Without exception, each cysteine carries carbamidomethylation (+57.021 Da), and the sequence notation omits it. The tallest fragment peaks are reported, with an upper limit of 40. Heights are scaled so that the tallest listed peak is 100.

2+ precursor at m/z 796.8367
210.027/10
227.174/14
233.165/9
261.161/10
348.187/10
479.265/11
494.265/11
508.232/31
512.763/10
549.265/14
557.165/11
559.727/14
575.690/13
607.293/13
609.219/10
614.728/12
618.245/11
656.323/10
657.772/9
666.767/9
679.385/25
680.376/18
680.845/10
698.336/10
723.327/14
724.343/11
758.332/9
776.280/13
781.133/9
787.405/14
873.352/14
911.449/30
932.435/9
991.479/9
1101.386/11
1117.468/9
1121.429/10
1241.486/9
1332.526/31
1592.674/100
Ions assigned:
m/z 508.232: y3 +WM(ox)R
m/z 758.332: y5 +SY
m/z 873.352: y6 +D
m/z 1332.526: y10
m/z 666.767: y10(2+)
m/z 261.161: b2 +FI
m/z 348.187: b3 +S
m/z 614.728: y9-NH3(2+)
m/z 233.165: a2
m/z 1592.674: parent
Shortlist:
1) FISEQDDSYWM(ox)R	fairly confident
Modifications: oxidation on M11
Calculated mass: 1591.6613 Da
Bonds covered: 5 of 11
Measured neutral mass: 1591.659 Da

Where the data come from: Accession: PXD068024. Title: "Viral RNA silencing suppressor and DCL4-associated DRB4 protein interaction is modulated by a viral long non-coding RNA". Derived from Nicotiana benthamiana. Agroinfiltrated leaves; biotin 200 µM for 6 h; RIPA lysis, desalting, streptavidin bead enrichment, on-bead trypsin digestion; nanoElute 2 with timsTOF Pro 2, DDA. Anti-Flag immunoprecipitation runs on Q Exactive Plus. Recorded for this sample: material: leaf; treatment: TurboID-EYFP-p14 (bait); extract: streptavidin enrichment of biotinylated proteins; dose: 200 µM biotin; time: 40 h post-infiltration plus 6 h biotin; method: timsTOF Pro 2, DDA. Digestion protease: trypsin.